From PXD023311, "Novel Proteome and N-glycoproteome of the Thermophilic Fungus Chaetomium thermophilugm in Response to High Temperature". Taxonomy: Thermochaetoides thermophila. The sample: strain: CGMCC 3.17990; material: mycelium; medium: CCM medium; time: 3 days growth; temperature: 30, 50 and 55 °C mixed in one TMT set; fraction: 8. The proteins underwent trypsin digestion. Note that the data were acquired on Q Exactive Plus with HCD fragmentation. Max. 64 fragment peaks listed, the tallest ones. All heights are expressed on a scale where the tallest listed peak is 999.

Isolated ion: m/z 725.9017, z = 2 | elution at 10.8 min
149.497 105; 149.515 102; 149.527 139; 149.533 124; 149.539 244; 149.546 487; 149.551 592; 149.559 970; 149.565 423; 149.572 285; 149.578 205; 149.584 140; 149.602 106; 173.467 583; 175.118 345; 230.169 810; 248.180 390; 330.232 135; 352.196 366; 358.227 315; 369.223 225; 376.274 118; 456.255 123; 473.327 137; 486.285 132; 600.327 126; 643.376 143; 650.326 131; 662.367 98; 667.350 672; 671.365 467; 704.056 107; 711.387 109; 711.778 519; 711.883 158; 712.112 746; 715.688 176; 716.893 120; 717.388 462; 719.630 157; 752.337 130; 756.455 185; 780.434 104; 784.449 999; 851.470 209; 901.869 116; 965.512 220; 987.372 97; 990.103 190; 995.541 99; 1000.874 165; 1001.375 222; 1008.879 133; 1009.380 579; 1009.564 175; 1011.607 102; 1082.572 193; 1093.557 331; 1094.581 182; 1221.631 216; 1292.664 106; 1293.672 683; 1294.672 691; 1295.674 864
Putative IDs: {"(+229.16)-QQNAIPNSPPR": "99%"}
Calculated mass: 1449.7891 Da
Mass error: -0.2 ppm
Backbone bonds with an ion: 8 of 10
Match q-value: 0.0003
Residues the ladder does not order: P6-N7
Peaks accounted for: 175.118 (y1+); 230.169 (tag ion); 330.232 (a1+); 352.196 (y3-NH3+); 358.227 (b1+); 369.223 (y3+); 456.255 (y4+); 486.285 (b2+); 600.327 (b3+); 650.326 (y6-NH3+); 667.350 (y6+); 671.365 (b4+); 716.893 (prec-H2O++); 717.388 (prec-NH3++); 756.455 (a5+); 780.434 (y7+); 784.449 (b5+); 851.470 (y8+); 965.512 (y9+); 995.541 (b7+); 1082.572 (b8+)